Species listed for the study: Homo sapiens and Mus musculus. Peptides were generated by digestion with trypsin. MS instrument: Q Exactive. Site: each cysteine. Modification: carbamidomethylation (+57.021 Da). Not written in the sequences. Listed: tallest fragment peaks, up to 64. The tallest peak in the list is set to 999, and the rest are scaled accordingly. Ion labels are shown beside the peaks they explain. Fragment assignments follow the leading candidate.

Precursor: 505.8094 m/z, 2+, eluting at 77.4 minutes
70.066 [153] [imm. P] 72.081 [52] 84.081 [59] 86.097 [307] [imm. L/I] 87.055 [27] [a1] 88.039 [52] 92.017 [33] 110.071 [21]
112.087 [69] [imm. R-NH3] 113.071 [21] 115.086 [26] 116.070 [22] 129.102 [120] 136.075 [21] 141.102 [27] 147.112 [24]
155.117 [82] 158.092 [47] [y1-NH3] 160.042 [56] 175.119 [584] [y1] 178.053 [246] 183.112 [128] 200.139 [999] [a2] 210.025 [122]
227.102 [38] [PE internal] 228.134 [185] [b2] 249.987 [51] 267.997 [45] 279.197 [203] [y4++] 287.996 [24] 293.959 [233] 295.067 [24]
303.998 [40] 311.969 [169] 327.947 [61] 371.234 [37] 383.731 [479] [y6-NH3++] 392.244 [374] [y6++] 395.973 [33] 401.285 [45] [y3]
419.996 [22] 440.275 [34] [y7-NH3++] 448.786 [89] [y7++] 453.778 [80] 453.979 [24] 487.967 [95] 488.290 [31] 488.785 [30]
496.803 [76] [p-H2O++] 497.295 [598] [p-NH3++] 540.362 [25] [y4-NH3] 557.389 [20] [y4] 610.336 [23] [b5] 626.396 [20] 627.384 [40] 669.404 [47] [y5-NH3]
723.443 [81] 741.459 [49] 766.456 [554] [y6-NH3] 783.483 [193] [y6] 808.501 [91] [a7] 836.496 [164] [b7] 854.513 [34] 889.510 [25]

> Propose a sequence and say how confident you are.
NLPERLLR, 95%